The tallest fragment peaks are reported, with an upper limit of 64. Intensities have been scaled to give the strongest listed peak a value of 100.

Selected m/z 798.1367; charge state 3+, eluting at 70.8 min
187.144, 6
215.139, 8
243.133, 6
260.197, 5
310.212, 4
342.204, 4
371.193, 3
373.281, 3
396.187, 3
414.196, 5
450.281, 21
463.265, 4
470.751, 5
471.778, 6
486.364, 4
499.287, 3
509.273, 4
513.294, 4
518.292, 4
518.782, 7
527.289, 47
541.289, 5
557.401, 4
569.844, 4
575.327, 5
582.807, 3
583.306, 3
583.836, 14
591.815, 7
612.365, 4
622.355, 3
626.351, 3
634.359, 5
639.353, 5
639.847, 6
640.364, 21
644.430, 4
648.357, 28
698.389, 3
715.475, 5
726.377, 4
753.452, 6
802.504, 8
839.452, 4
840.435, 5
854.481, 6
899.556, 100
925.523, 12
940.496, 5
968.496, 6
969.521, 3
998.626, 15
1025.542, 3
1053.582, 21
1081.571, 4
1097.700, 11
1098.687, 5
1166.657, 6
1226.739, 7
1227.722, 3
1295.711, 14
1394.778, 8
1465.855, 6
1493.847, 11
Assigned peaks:
y3^2: 187.144
b2: 215.139
internal IE: 243.133
y2: 260.197
b3-18: 310.212
internal IEV: 342.204
internal QIE: 371.193
y3: 373.281
internal PSASA: 414.196
y9^2: 450.281
b8^2: 463.265
y4: 486.364
b9-18^2: 518.292
b9-17^2: 518.782
b9^2: 527.289
y5: 557.401
b10-17^2: 575.327
b10^2: 583.836
b11-18^2: 639.353
b11-17^2: 639.847
y6: 644.430
b11^2: 648.357
y7: 715.475
y8: 802.504
b7: 854.481
y9: 899.556
b8: 925.523
y10: 998.626
b9: 1053.582
y11: 1097.700
b10: 1166.657
y12: 1226.739
b11: 1295.711
b12: 1394.778
a13: 1465.855
b13: 1493.847
Sequence: LTIQNRQAQIEVVPSASALIIK [99%]
Mods: none; Precursor error: +1.4 ppm; Backbone bonds with an ion: 15 of 21; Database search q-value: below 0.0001; Source protein: Large ribosomal subunit protein uL11 (Rpl12, P35979); Precursor neutral mass: 2391.388 Da; Stretches of unproven order: L1-T2, I3-Q7, I21-K22

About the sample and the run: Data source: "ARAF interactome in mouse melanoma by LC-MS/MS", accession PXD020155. The sample comes from Mus musculus. Conditions of this sample: strain: NRAS-mutated mouse melanoma cells; material: cultured melanoma cells; medium: HAM F-12 with 10% fetal bovine serum; extract: anti-ARAF immunoprecipitation, on-bead tryptic digest. The digesting enzyme was trypsin. Fragmentation: HCD; instrument: Q Exactive HF-X.